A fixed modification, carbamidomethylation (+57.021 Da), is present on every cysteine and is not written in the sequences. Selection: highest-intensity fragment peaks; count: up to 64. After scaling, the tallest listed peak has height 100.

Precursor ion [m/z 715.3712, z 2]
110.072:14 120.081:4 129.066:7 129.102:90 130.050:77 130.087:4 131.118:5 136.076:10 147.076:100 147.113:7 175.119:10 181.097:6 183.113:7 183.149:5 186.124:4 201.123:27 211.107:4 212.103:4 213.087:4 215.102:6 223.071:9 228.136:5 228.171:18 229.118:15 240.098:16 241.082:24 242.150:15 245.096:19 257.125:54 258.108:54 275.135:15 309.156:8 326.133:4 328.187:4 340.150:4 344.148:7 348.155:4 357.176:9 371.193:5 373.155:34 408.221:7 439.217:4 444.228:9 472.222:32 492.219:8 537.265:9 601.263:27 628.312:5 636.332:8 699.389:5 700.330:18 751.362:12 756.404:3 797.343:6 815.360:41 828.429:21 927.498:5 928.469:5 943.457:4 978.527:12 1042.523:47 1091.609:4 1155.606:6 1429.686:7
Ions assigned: 147.076: y1 +Q, 275.135: y2 +Q, 228.171: b2 +VK, 699.389: b6, 828.429: b7 +E, 927.498: b8 +V, 1042.523: b9 +D, 1155.606: b10 +L, 129.066: y1-H2O, 130.050: y1-NH3, 257.125: y2-H2O, 258.108: y2-NH3, 371.193: y3-NH3, 978.527: b9-CH4SO, 1091.609: b10-CH4SO, 326.133: int(EVD-H2O), 328.187: int(VEV), 344.148: int(EVD), 357.176: int(QVE), 373.155: int(PM[Oxidation]Q), 472.222: int(PM[Oxidation]QV), 601.263: int(PM[Oxidation]QVE), 700.330: int(PM[Oxidation]QVEV)
Assignment: VKPM[Oxidation]QVEVDLQQ
Confidence: almost certain, 99%
PTMs: oxidation on M4
Intensity explained: 55%
Bonds covered: 7 of 11
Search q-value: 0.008
Species: Spodoptera frugiperda
Residues whose order the peaks leave open: V1-K2, P3-V6

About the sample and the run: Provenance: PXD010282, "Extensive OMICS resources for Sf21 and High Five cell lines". The study covers Spodoptera frugiperda and Trichoplusia ni. Recorded for this sample: strain: Sf21; material: cells; extract: tryptic peptides, high pH reversed-phase prefractionated; method: MaxQuant Andromeda peak list, HCD FTMS. The digestion used trypsin. Peaks come from MaxQuant's processed lists, in which most multiply charged fragments are given as 1+.